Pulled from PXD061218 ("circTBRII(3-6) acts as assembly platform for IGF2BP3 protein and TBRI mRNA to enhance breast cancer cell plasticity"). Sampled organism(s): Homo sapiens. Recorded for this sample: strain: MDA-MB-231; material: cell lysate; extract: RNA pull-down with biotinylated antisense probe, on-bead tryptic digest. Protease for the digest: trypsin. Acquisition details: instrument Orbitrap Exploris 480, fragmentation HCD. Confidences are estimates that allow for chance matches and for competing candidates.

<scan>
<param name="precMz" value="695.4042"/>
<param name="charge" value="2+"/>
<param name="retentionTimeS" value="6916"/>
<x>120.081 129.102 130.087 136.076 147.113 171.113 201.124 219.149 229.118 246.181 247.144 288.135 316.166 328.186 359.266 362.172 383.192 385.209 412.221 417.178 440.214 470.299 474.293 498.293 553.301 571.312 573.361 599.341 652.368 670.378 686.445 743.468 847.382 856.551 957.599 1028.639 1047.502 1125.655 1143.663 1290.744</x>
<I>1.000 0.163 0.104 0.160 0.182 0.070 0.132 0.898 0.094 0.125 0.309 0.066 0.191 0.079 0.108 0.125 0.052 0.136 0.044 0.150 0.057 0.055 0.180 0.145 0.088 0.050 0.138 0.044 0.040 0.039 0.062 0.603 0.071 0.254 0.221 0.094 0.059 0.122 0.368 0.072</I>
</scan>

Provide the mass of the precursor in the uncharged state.
In daltons, 1388.794, from (m/z − 1.00728) × 2.

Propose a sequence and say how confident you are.
- VFS[Formyl]ATLGLVDIVK, probable

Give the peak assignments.
* 120.081 = immonium F
* 129.102 = y1-H2O
* 130.087 = y1-NH3
* 147.113 = y1
* 171.113 = internal LG
* 201.124 = internal DI-CO
* 219.149 = a2
* 229.118 = internal DI
* 246.181 = y2
* 247.144 = b2
* 328.186 = internal LVD
* 359.266 = y3
* 362.172 = b3
* 385.209 = internal GLVD
* 470.299 = y9-H2O 2+
* 474.293 = y4
* 573.361 = y5
* 686.445 = y6
* 743.468 = y7
* 856.551 = y8
* 957.599 = y9
* 1028.639 = y10
* 1125.655 = y11-H2O
* 1143.663 = y11

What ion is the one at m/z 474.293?
That's y4 at m/z 474.293, in other words the last 4 residues (DIVK), charge 1+.